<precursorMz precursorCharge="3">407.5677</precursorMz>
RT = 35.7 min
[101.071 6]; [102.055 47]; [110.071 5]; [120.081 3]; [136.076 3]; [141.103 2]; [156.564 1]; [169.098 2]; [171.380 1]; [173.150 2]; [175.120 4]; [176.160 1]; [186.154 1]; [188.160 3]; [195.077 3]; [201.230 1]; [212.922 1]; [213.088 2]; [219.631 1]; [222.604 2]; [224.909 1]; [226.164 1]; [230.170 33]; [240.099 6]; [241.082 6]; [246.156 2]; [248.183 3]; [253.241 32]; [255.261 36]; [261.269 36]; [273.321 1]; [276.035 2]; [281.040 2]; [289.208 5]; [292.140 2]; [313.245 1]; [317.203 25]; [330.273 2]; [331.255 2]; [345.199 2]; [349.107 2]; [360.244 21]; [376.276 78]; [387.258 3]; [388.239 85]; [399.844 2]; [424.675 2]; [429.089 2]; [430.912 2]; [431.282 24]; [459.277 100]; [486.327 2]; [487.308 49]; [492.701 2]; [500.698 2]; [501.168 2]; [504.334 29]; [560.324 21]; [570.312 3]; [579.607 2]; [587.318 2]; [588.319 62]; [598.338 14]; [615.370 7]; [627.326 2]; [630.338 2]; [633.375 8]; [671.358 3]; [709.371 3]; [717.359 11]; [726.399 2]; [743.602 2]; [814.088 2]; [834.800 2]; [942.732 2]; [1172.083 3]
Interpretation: [+229.1629]-SAAEEQK[+229.1629]
Conf.: 99%
Next best: none
PTMs: a TMT 6/10/11-plex tag on the N-terminus and a TMT 6/10/11-plex tag on K7 | Theoretical neutral mass: 1219.6814 Da | Precursor mass error: -0.1 ppm | Matched intensity: 72% | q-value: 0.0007 | Protein match: Microtubule-associated protein Jupiter (MGAL_10B036561, A0A8B6CE16) | Protein's organism: Mytilus galloprovincialis | Observed mass: 1219.681 Da | Order not shown by the fragments: none
Identified fragments: {"y1": 376.276, "y2": 504.334, "y3": 633.375, "b1": 317.203, "b2": 388.239, "b3": 459.277, "b4": 588.319, "b5": 717.359, "y2-H2O": 486.327, "y2-NH3": 487.308, "y3-H2O": 615.370, "b4-H2O": 570.312, "a1": 289.208, "a2": 360.244, "a3": 431.282, "a4": 560.324, "Imm-Q": 101.071, "Imm-E": 102.055, "whole tag": 230.170}

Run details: Sample from Mytilus galloprovincialis. Recorded for this sample: run type: fraction series; material: gills; mixed conditions: control, solvent control (acetone) and TDCPP 10 µg/L at 7 and 28 days; extract: high pH reversed-phase peptide fraction; fraction: fraction 1. The proteins were cleaved with trypsin. The mass spectrometer was LTQ Orbitrap Elite.